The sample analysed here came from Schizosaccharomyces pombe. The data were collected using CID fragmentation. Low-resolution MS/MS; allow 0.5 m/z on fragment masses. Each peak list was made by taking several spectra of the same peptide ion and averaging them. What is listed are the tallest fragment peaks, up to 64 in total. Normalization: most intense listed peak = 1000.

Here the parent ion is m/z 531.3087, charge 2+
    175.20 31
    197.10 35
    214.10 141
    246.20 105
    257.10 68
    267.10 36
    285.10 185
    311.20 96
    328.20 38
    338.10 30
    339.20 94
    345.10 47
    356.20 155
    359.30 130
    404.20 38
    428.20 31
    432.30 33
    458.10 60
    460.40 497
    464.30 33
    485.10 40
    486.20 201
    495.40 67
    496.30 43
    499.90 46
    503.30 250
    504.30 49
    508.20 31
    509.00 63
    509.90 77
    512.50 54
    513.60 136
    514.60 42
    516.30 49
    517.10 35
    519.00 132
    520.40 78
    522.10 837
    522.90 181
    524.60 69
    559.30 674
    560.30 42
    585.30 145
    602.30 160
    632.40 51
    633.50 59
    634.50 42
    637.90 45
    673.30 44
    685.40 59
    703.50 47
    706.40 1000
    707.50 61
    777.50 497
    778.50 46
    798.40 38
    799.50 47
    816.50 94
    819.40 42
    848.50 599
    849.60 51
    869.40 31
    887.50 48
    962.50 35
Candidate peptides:
* VNAAFVTLAR | 99%
Formula: C48H80N14O13 | Calculated monoisotopic mass: 1060.6029 Da | Matched intensity: 79% | Bond coverage: 9 of 9 | Organism: Schizosaccharomyces pombe | Order taken from the database: none
Peaks accounted for:
y1: 175.20
y2: 246.20
y3: 359.30
y4: 460.40
y5: 559.30
y6: 706.40
y7: 777.50
y8: 848.50
y9: 962.50
b2: 214.10
b3: 285.10
b4: 356.20
b5: 503.30
b6: 602.30
b7: 703.50
b8: 816.50
b9: 887.50
b2-NH3: 197.10
b3-H2O: 267.10
b4-H2O: 338.10
b4-NH3: 339.20
b5-NH3: 486.20
b6-NH3: 585.30
b7-H2O: 685.40
b8-H2O: 798.40
b8-NH3: 799.50
b9-H2O: 869.40
a3: 257.10
a4: 328.20
parent-H2O(2+): 522.10
b5+i: 504.30
y5+i: 560.30
y6+i: 707.50
y7+i: 778.50
y8+i: 849.60